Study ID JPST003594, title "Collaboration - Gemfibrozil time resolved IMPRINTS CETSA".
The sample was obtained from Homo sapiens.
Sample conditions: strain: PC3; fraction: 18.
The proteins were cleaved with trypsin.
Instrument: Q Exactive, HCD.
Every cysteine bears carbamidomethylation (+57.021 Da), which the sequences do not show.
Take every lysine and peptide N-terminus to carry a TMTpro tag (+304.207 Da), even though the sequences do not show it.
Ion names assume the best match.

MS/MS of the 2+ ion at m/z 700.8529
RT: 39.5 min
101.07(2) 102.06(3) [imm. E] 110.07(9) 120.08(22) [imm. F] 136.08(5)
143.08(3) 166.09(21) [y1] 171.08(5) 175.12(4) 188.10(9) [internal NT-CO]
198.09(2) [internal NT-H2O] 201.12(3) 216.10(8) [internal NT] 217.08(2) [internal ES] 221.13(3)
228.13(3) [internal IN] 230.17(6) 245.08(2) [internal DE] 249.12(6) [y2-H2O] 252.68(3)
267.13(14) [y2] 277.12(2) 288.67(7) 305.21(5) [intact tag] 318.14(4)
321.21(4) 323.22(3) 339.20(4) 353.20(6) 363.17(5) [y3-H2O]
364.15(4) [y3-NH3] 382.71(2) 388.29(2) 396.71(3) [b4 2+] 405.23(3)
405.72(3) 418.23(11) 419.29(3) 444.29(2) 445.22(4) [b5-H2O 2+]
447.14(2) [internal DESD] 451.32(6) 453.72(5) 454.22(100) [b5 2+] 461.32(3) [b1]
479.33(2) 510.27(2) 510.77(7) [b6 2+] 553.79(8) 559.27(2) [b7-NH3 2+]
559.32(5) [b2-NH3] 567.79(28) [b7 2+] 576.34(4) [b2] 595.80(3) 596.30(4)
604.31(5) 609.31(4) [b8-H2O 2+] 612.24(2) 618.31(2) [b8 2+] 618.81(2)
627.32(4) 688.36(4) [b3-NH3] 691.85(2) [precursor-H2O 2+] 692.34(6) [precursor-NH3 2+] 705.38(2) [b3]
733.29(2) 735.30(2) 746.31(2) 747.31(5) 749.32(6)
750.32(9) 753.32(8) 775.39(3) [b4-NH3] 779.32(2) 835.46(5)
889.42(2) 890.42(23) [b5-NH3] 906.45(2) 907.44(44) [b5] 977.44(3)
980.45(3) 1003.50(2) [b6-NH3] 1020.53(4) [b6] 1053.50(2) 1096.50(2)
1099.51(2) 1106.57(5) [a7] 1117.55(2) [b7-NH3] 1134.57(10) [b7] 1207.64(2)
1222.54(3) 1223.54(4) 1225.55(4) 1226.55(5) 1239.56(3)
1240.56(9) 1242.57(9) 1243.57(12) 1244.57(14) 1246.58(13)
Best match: RDESDINTF - confident
Chemical formula: C53[13C]7H94N14[15N]2O22; Calculated mass: 1399.6904 Da; Intensity explained: 58%; Bonds covered: 8 of 8; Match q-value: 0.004; Protein match: Cullin-5 (CUL5, Q93034); Location: 768-776; Precursor neutral mass: 1399.691 Da; Order not shown by the fragments: none